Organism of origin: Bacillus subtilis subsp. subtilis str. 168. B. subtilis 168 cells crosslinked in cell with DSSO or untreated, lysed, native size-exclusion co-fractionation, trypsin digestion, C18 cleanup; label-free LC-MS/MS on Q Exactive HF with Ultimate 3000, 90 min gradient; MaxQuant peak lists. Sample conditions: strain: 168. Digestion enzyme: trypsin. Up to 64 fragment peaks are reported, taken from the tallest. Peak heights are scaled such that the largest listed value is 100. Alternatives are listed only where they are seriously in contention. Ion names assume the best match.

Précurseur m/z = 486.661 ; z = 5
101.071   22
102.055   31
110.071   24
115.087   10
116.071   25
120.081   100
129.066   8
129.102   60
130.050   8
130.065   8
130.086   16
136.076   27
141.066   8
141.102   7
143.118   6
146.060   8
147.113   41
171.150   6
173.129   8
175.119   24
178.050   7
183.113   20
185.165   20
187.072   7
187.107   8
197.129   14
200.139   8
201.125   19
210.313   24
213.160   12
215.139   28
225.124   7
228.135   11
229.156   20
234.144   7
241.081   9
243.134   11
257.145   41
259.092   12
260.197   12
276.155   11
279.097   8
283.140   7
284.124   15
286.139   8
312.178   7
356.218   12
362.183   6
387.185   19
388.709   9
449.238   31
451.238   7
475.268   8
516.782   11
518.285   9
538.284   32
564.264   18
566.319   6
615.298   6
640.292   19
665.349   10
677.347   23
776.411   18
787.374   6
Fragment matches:
| m/z | ion |
|---|---|
| 102.055 | imm E |
| 449.238 | y3 |
| 110.071 | imm H |
| 175.119 | y1 |
| 677.347 | y5 |
| 101.071 | a1 |
| 776.411 | y6 |
| 564.264 | y4 |
| 516.782 | y8(2+) |
| 388.709 | y6(2+) |
| 225.124 | y3(2+) |
| 312.178 | y2 |
| 451.238 | y7-18(2+) |
| 566.319 | y9(2+) |
Best hit: QQSIKDIEEVQVLE[Methyl]VIDHHR
Probability: 40%
Other candidates: something unlisted (60%)
Precursor neutral mass: 2428.269 Da